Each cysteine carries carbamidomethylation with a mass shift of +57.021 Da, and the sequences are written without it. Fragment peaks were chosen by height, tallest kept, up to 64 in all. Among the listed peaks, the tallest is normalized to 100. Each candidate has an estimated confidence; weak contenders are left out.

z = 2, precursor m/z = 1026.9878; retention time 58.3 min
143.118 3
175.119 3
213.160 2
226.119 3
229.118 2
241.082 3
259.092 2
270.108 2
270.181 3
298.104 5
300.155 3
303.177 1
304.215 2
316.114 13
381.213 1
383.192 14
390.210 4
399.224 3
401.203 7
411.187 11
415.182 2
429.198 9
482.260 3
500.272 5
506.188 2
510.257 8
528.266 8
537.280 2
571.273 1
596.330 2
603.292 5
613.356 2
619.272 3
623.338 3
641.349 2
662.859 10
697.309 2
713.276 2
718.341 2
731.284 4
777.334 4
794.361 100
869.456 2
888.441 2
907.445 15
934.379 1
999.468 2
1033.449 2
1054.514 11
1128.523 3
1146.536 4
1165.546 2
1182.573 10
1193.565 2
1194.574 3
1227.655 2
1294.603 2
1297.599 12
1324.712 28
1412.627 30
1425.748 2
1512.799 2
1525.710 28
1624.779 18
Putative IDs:
  EEGIVIDDQFIPCFSQR, probability 99%
Modified residues: only the fixed ones | Precursor error: -0.6 ppm | Share of listed intensity explained: 76% | Bond coverage: 15 of 16 | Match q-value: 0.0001 | Order not fixed by the main ion series: none
Annotated peaks:
y1 175.119
IV internal 213.160
ID internal 229.118
b2-18 241.082
b2 259.092
GIV internal 270.181
b3-18 298.104
EGI internal 300.155
y2 303.177
b3 316.114
y3 390.210
EGIV internal 399.224
a4 401.203
b4-18 411.187
b4 429.198
a5 500.272
DDQF internal 506.188
b5-18 510.257
b5 528.266
y4 537.280
a6 613.356
b6-18 623.338
b6 641.349
y5 697.309
y6-17 777.334
y6 794.361
y7 907.445
b9 999.468
y8 1054.514
b10-18 1128.523
b10 1146.536
y9-17 1165.546
y9 1182.573
y10 1297.599
y11 1412.627
y12 1525.710
y13 1624.779

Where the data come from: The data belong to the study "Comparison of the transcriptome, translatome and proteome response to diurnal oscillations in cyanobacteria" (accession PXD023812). The specimen is from Synechocystis sp. PCC 6803 substr. GT-I. Conditions of this sample: strain: PCC 6803 substrain GT-I; material: cells; medium: BG-11; setting: turbidostat photobioreactor, artificial day-night light regime, 7% CO2. The sample was digested using trypsin. Note that the data were acquired on Q Exactive HF with HCD fragmentation.